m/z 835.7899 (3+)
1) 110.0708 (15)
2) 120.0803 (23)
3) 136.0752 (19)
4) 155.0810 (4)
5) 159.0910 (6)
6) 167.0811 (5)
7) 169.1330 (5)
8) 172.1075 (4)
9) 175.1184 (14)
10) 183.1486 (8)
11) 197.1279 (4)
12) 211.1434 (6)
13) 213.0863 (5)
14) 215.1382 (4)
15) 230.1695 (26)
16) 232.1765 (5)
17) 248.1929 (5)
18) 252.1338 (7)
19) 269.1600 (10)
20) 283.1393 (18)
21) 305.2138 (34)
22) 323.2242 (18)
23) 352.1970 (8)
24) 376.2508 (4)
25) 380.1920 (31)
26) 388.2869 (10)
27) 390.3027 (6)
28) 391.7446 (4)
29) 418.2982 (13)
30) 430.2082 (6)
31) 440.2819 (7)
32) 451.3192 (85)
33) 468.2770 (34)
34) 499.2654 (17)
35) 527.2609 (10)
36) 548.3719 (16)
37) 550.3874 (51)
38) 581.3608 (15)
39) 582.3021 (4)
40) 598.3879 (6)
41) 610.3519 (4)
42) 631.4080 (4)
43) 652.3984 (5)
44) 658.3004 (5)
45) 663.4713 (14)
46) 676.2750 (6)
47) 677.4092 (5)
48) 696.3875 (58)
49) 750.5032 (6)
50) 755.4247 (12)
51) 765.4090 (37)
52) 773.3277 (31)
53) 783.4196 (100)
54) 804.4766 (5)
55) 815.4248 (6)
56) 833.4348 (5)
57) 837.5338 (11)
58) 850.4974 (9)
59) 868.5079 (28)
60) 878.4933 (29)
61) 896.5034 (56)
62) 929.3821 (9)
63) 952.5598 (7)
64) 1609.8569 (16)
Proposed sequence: (+304.21)-YLDSIPPGQFMDSSLVK(+304.21) (secure, 99%)
Chemical formula: C102[13C]14H183N21[15N]4O33S | Calculated monoisotopic mass: 2504.3482 Da | Share of listed intensity explained: 72% | Protein: Cyclin-dependent kinase 1 (Cdk1, P11440) | Location: 90-106 | Species: Mus musculus
Annotation: 120.0803 -> immonium F, 136.0752 -> immonium Y, 155.0810 -> int(PG), 183.1486 -> int(IP-CO), 211.1434 -> int(IP), 252.1338 -> int(PPG), 283.1393 -> int(PGQ), 305.2138 -> intact tag, 380.1920 -> int(PPGQ), 430.2082 -> int(PGQF), 440.2819 -> a1+, 451.3192 -> y1+, 468.2770 -> b1+, 527.2609 -> int(PPGQF), 550.3874 -> y2+, 581.3608 -> b2+, 658.3004 -> int(PPGQFM), 663.4713 -> y3+, 676.2750 -> int(PGQFMD), 696.3875 -> b3+, 750.5032 -> y4+, 755.4247 -> a4+, 765.4090 -> b4-H2O+, 783.4196 -> b4+, 837.5338 -> y5+, 868.5079 -> a5+, 878.4933 -> b5-H2O+, 896.5034 -> b5+, 952.5598 -> y6+, 1609.8569 -> y12+

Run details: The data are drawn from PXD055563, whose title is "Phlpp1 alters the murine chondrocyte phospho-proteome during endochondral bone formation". The material is from Mus musculus. Experimental condition: material: chondrocytes; extract: total protein (unenriched); fraction: 09. Enzyme used for proteolysis: trypsin. The mass spectrometer used for acquisition was Orbitrap Fusion Lumos.